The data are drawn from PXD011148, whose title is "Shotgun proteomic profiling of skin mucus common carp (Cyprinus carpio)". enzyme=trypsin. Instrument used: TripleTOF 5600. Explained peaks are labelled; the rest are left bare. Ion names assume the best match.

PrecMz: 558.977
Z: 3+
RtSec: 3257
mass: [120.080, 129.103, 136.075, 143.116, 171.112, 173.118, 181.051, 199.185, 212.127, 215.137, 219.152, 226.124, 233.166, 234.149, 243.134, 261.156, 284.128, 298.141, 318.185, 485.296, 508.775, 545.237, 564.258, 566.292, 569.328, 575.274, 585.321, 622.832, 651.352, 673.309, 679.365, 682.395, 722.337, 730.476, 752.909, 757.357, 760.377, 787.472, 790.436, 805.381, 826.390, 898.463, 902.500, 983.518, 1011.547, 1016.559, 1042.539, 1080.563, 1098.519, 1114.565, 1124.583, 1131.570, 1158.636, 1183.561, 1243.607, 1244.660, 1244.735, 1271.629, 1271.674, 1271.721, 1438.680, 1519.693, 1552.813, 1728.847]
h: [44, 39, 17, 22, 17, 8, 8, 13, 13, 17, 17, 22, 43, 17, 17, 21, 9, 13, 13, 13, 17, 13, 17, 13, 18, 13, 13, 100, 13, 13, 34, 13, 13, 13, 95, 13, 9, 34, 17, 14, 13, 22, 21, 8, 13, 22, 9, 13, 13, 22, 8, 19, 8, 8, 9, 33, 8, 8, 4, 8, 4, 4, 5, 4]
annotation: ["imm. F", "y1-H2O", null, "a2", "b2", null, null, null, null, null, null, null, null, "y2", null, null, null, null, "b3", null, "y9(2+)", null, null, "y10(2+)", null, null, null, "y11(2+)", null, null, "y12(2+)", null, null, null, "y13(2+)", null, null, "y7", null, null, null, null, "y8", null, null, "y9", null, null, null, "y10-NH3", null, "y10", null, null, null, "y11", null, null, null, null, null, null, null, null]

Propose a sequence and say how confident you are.
AVFILDNDGNRLLSK
Reliability: firm, 99%

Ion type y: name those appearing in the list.
y2, y7, y8, y9, y10, y11, y12 and y13.

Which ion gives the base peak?
The m/z 622.832 peak is y11(2+), meaning the last 11 residues (LDNDGNRLLSK), charge 2+.

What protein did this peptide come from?
Coatomer subunit zeta (A0A8C1S7F0), residues 78 to 92; number of other genes with the same peptide: 15.

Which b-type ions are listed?
b2 and b3.